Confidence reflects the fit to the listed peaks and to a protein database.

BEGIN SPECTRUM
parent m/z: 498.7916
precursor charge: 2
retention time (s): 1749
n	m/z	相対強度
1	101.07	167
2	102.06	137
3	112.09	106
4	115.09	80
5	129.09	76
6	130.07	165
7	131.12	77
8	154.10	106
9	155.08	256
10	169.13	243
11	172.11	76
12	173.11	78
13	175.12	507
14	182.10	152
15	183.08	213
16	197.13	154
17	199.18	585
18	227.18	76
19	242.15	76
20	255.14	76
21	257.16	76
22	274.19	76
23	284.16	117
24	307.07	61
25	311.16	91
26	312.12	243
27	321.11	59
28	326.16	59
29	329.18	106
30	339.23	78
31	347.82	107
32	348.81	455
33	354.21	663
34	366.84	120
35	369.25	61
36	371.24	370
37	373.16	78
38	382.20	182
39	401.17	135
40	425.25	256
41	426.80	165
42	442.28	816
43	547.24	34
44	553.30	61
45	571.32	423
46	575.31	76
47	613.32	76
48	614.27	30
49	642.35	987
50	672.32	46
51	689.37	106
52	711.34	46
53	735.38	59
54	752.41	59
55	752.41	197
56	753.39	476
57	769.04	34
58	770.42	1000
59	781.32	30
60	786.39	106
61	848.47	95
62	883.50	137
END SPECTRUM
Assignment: ILQAEAPVR [90%]
PTMs: none
Error: -7.8 ppm
Bond coverage: 8 of 8
From protein: Bifunctional purine biosynthesis protein PurH (purH, Q8NS21)
Taxon: Corynebacterium glutamicum
Ions assigned: Q immonium 101.07, y1 175.12, a2 199.18, b2 227.18, internal LQ 242.15, y2-NH3 257.16, y2 274.19, y3-NH3 354.21, y3 371.24, y4-NH3 425.25, y4 442.28, y5-H2O 553.30, y5 571.32, y6 642.35, y7-H2O 752.41, y7-NH3 753.39, y7 770.42, y8 883.50

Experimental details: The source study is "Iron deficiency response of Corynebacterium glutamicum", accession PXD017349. The sample comes from Corynebacterium glutamicum ATCC 13032. The sample: strain: ATCC 13032; genotype: wild type; material: cells; medium: glucose minimal medium; time: late exponential phase; treatment: regular iron; dose: 36 µM iron. Proteins were proteolysed with trypsin. Acquisition was done on TripleTOF 6600.